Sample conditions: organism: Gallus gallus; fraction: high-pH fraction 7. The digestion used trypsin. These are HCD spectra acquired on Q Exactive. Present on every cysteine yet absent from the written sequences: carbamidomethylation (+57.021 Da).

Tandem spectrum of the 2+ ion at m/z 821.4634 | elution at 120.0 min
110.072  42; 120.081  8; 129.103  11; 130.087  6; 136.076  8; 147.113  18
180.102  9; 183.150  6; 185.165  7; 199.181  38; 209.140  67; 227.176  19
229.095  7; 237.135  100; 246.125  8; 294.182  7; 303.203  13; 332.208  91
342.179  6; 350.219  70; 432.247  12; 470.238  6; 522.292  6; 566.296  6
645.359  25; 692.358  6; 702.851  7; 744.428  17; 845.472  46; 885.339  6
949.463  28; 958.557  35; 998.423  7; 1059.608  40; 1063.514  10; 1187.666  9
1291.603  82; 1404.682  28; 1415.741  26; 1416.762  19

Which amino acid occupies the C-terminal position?
K (lysine).

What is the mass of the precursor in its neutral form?
The calculation (m/z − 1.00728) × 2 returns 1640.912 Da.

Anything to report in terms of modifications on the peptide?
No, none to report.

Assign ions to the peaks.
y1 = 147.11; y3 = 303.20; y4 = 432.25; y6 = 645.36; y7 = 744.43; y8 = 845.47; y9 = 958.56; y10 = 1059.61; y11 = 1187.67; y14 = 1415.74; b2 = 227.18; y1-H2O = 129.10; y1-NH3 = 130.09; b6-NH3 = 566.30; a2 = 199.18; int GGN = 229.10; int LGGN = 342.18

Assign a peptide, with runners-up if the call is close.
ILGGNQTLTVNVEGVK (99%)
Apparently also in the isolation window: HVIPMNPNTDDLFK/2 at m/z 820.91, with b2 = 237.14; y2 = 294.18; b3 = 350.22; y4 = 522.29; b6 = 692.36; y8 = 949.46; y9 = 1063.51; y11 = 1291.60; y12 = 1404.68